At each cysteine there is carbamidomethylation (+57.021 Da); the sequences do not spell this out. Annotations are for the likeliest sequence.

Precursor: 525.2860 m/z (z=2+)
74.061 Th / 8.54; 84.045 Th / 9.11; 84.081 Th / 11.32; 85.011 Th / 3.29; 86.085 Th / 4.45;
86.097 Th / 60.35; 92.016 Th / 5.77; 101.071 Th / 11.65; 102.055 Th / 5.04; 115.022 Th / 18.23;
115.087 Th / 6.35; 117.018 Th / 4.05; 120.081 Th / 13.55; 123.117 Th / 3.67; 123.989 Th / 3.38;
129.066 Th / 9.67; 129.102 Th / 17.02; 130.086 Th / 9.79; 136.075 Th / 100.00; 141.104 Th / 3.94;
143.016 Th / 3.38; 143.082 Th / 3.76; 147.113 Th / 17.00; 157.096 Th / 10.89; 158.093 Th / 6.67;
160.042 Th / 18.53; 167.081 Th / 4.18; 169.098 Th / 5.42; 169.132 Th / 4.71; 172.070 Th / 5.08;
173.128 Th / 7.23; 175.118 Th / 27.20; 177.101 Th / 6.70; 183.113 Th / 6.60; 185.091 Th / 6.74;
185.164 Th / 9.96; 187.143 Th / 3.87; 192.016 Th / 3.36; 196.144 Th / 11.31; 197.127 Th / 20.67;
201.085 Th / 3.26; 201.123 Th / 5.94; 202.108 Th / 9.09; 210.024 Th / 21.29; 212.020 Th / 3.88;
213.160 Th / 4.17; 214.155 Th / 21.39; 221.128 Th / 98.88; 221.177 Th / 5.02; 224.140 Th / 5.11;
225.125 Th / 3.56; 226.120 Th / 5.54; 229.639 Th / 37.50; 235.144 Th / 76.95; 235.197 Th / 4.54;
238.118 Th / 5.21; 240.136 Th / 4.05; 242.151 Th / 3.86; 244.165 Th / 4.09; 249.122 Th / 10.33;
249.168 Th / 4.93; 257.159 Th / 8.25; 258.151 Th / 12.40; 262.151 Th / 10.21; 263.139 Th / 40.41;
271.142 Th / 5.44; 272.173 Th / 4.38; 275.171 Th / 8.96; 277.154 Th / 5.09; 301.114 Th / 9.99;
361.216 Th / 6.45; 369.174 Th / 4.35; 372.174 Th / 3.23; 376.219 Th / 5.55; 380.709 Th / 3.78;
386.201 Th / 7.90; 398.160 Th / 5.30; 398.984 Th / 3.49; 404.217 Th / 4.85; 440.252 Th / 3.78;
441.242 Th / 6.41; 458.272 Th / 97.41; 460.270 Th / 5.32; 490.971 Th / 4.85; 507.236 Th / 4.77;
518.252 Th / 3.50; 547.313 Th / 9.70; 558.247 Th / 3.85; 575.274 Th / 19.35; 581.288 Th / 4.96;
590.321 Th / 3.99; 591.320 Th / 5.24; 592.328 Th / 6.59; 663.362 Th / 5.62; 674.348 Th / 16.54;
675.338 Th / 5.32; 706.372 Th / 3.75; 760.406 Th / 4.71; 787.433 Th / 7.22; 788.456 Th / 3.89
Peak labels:
84.045,E-H2O immonium
84.081,K-NH3 immonium
86.097,L/I immonium
101.071,Q immonium
102.055,E immonium
129.102,y1-H2O
130.086,y1-NH3
136.075,Y immonium
147.113,y1
235.144,a2
257.159,y2-H2O
263.139,b2
271.142,int. VGN
275.171,y2
301.114,int. GNE
376.219,b3
386.201,y3-H2O
404.217,y3
518.252,y4
558.247,y5-NH3
575.274,y5
674.348,y6
787.433,y7
Likeliest peptide: VYLVGNEQK, probability 99%
Modified residues: none
Calculated monoisotopic mass: 1048.5553 Da
Error: +2.0 ppm
Protein match: Regulator of G-protein signaling 14 (Rgs14, P97492)
Position in protein: 345-353
Protein's organism: Mus musculus
Observed mass: 1048.557 Da

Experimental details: Sample organism: Mus musculus. The sample: material: cerebral cortex; genotype: 14-3-3θ S232A knock-in; sex: male; time: 3 months of age; extract: anti-14-3-3θ immunoprecipitation. The peptides come from proteins digested with trypsin. Precursors were fragmented using HCD; instrument: LTQ Orbitrap Velos.